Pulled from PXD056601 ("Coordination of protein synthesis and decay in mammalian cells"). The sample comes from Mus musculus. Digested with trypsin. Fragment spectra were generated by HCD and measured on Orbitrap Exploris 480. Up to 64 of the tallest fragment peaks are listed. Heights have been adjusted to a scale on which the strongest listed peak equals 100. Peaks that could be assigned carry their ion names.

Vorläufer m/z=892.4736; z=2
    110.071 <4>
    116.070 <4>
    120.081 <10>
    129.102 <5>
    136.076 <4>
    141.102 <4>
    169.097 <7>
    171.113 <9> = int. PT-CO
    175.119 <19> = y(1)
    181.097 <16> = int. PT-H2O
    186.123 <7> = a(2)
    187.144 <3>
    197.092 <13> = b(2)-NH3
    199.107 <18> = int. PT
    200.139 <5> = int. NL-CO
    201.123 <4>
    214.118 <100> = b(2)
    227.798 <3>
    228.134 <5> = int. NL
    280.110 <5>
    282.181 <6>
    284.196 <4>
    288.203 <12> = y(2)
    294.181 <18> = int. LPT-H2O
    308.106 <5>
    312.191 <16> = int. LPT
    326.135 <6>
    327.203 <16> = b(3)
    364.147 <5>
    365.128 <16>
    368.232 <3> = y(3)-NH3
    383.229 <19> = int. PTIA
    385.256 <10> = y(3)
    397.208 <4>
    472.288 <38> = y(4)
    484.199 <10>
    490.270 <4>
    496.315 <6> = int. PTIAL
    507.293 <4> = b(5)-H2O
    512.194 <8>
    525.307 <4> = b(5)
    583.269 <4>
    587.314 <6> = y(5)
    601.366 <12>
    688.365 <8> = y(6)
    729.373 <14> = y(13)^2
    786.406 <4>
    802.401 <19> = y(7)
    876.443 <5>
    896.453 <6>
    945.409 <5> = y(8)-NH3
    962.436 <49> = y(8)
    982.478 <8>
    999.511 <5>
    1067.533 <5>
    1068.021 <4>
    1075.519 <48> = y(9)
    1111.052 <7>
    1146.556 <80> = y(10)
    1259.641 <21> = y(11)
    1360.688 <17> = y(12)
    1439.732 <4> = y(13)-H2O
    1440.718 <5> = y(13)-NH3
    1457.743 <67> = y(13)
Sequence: VNLPTIALC[Carbamidomethyl]NTDSPLR
Confidence in the match: secure, 99%
Precursor error: +1.6 ppm
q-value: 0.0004
Source protein: Small ribosomal subunit protein uS2 (Rpsa, P14206)
Residues: 140-155
Measured neutral mass: 1782.933 Da
Specificity: one end was not made by the enzyme
Order not fixed by the main ion series: V1-N2